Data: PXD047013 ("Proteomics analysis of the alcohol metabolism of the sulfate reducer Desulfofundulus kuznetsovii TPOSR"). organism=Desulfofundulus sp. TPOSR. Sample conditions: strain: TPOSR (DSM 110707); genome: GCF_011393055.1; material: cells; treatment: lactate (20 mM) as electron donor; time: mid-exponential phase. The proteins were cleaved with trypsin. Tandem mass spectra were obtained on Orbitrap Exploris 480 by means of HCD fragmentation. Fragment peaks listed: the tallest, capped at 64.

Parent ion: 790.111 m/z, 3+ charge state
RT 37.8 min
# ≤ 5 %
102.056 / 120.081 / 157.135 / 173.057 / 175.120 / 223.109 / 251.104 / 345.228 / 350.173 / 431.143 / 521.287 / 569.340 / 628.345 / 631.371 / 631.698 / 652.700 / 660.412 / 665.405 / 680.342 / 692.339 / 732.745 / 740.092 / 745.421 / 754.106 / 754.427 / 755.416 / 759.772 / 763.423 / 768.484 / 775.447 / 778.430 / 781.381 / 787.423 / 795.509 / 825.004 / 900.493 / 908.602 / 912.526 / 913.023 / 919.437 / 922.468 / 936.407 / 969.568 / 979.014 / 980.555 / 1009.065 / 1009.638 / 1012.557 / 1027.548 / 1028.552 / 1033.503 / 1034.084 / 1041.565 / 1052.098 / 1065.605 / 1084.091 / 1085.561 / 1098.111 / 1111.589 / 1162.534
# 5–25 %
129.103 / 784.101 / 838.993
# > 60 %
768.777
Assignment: ALIDRLLLTPGRIEDM[Oxidation]AEGLR (strong, 90%)
Modified residues: oxidation on M16
Molecular formula: C102H178N30O32S
Explained intensity: 67%
Bonds covered: 10 of 20
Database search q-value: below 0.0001
Observed mass: 2367.311 Da
Residues whose order the peaks leave open: A1-R5, P10-R12, E14-D15, A17-E18, G19-L20
What each peak is:
imm E	102.056
a2	157.135
y1	175.120
y3	345.228
b5	569.340
y6-CH4SO	628.345
b12^2	660.412
b6-NH3	665.405
y12^2	680.342
y6	692.339
parent-CH4SO^3	768.777
parent-H2O^3	784.101
y14^2	787.423
b7	795.509
b15^2	838.993
y16^2	900.493
b8	908.602
b16^2	912.526
b16^2 13C	913.023
y8	936.407
b9	1009.638
b18^2	1012.557
y18-NH3^2	1027.548
y19-NH3^2	1084.091